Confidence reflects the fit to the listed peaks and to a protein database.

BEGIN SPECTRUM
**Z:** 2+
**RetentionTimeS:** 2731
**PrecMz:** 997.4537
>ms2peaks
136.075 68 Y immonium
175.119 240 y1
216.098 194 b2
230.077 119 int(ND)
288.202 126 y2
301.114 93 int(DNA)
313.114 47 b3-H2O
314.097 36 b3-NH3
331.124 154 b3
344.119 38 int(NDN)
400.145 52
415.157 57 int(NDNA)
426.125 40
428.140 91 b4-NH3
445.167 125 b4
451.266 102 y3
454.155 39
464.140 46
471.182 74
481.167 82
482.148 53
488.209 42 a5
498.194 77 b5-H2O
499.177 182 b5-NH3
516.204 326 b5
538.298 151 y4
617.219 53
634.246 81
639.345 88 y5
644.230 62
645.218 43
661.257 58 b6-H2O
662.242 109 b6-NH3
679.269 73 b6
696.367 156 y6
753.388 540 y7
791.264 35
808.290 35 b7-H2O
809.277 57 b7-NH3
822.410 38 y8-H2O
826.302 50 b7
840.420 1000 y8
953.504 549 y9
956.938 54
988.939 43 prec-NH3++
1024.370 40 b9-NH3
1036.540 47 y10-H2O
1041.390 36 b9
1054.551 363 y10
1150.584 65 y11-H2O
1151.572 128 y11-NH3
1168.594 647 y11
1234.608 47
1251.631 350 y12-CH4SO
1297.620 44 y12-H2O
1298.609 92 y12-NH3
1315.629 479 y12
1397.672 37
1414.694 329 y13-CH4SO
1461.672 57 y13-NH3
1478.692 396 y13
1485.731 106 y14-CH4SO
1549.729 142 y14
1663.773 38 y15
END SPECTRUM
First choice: TNDNAYM[Oxidation]NTLSGGTSYLR
Posterior probability: 99%
PTMs: oxidation on M7; Molecular formula: C82H128N24O32S; Calculated mass: 1992.8847 Da; Explained intensity: 91%; Backbone bonds with an ion: 16 of 17; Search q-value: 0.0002

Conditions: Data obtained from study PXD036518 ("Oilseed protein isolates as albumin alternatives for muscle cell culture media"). Recorded for this sample: organism: Brassica napus; material: rapeseed protein isolate; extract: alkaline extraction, acid precipitation, soluble at pH 7.2, ultrafiltration 3 kDa. Peptides were generated by digestion with trypsin. The instrument in this experiment was Orbitrap Exploris 480; ions were fragmented by HCD.